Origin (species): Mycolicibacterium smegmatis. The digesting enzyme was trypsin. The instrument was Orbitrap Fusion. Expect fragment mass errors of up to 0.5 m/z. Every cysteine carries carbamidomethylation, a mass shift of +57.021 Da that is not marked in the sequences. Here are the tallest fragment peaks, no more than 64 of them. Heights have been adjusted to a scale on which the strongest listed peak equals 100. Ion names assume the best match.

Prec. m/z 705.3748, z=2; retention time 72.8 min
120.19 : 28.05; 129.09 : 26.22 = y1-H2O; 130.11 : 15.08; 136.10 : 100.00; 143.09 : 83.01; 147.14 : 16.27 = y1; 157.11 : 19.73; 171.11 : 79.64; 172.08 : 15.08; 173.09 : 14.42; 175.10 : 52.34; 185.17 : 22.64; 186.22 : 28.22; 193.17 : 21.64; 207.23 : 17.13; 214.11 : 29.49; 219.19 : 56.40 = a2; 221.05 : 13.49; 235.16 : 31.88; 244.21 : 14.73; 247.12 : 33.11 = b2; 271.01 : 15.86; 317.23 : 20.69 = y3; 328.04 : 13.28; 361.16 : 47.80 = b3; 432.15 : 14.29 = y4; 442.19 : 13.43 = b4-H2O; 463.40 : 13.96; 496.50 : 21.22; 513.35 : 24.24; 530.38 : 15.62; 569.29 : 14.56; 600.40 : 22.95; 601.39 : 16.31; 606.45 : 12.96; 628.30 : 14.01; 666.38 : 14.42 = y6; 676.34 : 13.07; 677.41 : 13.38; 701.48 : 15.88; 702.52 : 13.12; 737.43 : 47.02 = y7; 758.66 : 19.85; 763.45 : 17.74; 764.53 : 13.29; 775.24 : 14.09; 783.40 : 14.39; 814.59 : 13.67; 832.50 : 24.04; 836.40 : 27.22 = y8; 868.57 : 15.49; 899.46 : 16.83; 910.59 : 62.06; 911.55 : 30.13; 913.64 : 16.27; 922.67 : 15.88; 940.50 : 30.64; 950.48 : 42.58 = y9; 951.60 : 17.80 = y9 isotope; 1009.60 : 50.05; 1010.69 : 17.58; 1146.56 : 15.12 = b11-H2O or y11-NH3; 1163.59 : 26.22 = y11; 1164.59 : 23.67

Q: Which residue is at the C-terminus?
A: K, that is, lysine.

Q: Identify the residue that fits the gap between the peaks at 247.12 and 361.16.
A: The peaks are 114.04 apart, matching asparagine (N) with residue mass 114.04.

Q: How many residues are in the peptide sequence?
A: 13 residues long.

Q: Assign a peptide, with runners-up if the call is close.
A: {"FVNVNVASFDAVK": "secure"}